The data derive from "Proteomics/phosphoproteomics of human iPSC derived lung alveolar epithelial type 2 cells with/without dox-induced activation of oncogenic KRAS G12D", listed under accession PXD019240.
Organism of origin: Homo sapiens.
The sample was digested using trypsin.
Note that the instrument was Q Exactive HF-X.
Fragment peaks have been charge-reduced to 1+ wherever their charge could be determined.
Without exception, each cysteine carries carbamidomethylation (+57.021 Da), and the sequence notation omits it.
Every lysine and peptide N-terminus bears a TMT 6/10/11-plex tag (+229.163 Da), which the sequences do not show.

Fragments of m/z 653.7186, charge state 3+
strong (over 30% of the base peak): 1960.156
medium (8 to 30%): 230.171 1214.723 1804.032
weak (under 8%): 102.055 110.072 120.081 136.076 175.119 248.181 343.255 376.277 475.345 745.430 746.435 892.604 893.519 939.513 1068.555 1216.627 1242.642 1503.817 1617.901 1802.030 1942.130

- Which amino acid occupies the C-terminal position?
  Arginine, R.

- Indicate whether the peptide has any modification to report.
  Negative.

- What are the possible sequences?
  LISSDGHEFIVKR (0.99)

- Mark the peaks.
  102.06 [E immonium], 110.07 [H immonium], 120.08 [F immonium], 175.12 [y_1], 230.17 [cleaved tag], 343.26 [b_1], 745.43 [b_5], 939.51 [b_7], 1068.56 [b_8], 1214.72 [y_8], 1503.82 [y_11]